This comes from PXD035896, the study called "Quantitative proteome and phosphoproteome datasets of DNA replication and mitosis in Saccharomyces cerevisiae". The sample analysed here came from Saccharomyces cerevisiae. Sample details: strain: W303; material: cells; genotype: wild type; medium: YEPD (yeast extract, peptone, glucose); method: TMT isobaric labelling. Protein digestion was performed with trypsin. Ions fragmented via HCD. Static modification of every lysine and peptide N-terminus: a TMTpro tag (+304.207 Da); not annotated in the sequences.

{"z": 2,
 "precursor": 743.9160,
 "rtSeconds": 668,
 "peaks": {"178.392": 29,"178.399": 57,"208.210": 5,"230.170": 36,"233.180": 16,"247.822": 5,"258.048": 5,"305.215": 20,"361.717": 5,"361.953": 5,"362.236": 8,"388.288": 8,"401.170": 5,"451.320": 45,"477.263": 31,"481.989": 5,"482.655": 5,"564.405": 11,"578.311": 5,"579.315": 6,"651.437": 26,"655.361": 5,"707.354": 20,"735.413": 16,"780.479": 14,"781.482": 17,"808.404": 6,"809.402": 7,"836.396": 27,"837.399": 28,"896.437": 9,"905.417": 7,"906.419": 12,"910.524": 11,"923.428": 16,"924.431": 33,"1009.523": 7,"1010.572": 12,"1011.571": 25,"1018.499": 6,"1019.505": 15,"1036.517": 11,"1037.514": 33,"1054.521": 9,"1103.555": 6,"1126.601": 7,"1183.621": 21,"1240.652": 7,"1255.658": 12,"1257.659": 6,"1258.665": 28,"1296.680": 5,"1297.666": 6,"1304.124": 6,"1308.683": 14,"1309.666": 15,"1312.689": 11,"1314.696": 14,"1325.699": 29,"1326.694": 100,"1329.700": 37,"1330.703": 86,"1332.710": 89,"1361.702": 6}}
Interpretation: GDTEESLK
Posterior probability: 99%
Modified residues: only the fixed ones
Molecular formula: C51[13C]14H109N11[15N]4O23
Explained intensity: 25%
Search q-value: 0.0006
Ion assignments: intact tag at 305.22, b1 at 362.24, y1 at 451.32, b2 at 477.26, y2 at 564.41, b3 at 578.31, y3 at 651.44, b4 at 707.35, y4 at 780.48, a5 at 808.40, b5 at 836.40, b5 13C at 837.40, b6-H2O at 905.42, b6 at 923.43, y6 at 1010.57, b7-H2O at 1018.50, b7 at 1036.52